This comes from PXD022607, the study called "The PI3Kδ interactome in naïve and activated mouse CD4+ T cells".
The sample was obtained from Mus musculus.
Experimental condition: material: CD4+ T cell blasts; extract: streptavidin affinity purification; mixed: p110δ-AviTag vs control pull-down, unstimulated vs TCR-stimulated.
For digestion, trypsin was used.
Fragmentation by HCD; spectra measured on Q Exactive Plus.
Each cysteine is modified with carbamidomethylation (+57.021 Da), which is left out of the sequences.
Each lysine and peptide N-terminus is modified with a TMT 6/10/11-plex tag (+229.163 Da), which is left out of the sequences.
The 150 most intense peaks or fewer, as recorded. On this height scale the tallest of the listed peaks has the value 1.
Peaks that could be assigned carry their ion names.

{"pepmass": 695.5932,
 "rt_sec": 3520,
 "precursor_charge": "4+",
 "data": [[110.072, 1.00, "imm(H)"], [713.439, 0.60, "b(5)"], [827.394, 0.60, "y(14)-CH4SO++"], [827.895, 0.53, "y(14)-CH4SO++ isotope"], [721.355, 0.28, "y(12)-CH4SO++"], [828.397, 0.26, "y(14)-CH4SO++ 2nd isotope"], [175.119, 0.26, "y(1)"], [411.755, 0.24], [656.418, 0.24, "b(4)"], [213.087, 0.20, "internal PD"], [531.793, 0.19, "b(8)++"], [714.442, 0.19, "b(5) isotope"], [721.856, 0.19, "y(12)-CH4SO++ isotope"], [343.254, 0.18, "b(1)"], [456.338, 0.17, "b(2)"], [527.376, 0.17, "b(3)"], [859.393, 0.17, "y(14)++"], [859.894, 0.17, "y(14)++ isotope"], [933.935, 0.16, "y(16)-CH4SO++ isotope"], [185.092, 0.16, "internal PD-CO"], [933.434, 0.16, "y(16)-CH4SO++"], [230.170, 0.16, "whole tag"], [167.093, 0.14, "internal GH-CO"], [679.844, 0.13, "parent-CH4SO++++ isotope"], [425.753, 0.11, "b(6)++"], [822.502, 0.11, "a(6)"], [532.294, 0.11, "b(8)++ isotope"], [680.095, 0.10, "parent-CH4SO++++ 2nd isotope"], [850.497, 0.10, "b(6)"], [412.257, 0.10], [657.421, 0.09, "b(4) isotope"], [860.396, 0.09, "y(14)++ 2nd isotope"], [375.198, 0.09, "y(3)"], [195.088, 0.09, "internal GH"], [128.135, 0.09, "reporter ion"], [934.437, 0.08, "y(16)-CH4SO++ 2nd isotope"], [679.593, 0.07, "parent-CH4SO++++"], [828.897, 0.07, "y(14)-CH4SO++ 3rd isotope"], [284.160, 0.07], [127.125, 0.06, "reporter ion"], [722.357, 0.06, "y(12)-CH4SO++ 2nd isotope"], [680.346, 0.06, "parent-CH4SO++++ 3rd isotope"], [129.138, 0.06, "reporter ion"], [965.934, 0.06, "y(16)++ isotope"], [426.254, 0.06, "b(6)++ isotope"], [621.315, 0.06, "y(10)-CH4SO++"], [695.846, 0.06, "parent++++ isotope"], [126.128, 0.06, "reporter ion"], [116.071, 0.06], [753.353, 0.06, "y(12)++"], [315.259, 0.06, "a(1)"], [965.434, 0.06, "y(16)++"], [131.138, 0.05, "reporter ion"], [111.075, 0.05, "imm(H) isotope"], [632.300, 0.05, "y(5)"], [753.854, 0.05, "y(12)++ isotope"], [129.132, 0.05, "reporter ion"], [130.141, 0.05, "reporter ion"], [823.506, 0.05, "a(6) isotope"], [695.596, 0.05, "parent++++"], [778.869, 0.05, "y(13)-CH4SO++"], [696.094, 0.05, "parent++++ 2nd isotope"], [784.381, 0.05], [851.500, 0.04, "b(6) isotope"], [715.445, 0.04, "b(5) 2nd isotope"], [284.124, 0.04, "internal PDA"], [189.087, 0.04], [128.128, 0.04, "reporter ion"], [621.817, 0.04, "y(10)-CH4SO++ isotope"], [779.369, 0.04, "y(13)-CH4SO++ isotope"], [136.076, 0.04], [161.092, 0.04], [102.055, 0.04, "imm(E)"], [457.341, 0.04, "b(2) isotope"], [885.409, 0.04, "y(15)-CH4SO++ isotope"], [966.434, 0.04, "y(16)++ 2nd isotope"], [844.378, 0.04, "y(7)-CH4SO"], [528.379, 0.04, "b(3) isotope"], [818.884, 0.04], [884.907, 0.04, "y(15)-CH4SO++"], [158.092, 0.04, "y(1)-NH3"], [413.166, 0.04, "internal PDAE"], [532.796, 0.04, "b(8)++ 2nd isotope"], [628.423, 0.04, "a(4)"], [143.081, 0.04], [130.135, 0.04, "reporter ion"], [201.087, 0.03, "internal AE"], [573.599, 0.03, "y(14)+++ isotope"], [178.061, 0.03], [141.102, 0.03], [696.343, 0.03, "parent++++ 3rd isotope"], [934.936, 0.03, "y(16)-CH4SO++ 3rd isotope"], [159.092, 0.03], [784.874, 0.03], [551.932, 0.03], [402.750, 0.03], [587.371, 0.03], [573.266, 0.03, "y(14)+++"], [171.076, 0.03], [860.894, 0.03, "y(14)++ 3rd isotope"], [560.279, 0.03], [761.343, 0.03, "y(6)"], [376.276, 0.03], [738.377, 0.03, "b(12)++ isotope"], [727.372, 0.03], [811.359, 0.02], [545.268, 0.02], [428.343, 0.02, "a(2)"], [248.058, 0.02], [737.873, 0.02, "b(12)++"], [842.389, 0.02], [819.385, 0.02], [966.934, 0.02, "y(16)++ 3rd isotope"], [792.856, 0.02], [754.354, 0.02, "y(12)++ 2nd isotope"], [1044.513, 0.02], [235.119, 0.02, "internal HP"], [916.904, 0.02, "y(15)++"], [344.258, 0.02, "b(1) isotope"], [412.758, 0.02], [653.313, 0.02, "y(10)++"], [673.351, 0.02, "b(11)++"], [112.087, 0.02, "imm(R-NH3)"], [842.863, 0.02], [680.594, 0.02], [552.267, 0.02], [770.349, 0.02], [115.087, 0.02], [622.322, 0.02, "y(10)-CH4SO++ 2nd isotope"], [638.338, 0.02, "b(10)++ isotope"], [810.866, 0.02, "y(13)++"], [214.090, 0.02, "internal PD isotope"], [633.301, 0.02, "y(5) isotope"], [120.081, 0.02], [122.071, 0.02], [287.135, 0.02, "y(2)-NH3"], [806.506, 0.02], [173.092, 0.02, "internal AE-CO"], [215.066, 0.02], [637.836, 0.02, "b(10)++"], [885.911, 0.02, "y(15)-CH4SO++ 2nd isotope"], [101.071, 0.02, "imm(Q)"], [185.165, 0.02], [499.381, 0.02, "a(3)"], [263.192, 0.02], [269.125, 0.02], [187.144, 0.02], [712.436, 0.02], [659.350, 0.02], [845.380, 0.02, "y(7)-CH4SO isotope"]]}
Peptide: LLAEGHPDPDAELQRM[+15.9949]EQEAER
How sure: 99%
Other possibilities: none
Mods: oxidation on M16
Error: -0.3 ppm
Share of listed intensity explained: 87%
Cleavages seen: 16 of 21
Precursor neutral mass: 2778.344 Da
Order not shown by the fragments: L13-M16, Q18-E19, A20-E21